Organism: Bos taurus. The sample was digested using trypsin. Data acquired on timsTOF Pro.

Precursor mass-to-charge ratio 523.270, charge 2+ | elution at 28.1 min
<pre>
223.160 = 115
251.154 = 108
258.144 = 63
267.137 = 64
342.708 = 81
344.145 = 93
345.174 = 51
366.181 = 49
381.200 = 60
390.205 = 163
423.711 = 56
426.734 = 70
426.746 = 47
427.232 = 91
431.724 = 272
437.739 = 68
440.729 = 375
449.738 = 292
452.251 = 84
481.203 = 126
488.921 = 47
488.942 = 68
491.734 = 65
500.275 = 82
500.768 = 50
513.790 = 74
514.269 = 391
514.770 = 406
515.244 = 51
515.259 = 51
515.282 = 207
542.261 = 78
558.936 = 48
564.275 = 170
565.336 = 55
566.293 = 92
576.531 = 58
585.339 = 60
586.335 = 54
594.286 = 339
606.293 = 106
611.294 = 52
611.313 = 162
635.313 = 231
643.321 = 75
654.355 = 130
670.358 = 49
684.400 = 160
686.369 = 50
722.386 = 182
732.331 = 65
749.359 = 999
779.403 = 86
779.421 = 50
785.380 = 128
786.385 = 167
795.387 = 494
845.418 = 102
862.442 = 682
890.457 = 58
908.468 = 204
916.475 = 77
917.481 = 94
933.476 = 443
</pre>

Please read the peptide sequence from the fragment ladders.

For precursor m/z 523.270 and charge 2+: neutral mass 1044.525 Da.

y-ion series, C-terminus onward, starting at 19.018 (water plus a proton):
y2 267.137: +248.119 = possibly F + T
y4 452.251: +185.114 = possibly G + K
y5 565.336: +113.085 = L/I
y7 795.387: +230.051 = a gap consistent with D + D
y8 908.468: +113.081 = L/I
From the final y ion to the full peptide (MH+): 137.06 = H

b series | from N-terminus | start H+ (1.007):
b2 251.154: +250.147 = possibly H + L/I
b3 366.181: +115.027 = D
b4 481.203: +115.022 = D
b5 594.286: +113.083 = L/I
b6 722.386: +128.100 = K
b7 779.403: +57.017 = G
Between the last b ion and the whole peptide (MH+ - H2O): 248.12 = possibly F + T

From these steps alone: HLDDLKG<gap 248.119>. Read L as L or I.

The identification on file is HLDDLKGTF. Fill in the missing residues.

TF accounts for the 248.119 gap (calc. 248.116).
The whole peptide comes to 1044.524 Da, against 1044.525 measured.

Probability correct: 0.99
Marked peaks:
  862.442 b8-H2O
  795.387 y7
  514.770 prec-H2O++ isotope
  514.269 prec-H2O++
  440.729 b8++
  594.286 b5
  431.724 b8-H2O++
  908.468 y8
  722.386 b6
  390.205 b7++
  481.203 b4
  251.154 b2
  344.145 internal-LDD
  566.293 a5
  779.403 b7
  452.251 y4
  267.137 y2
  381.200 b7-H2O++
  890.457 y8-H2O
  565.336 y5
  366.181 b3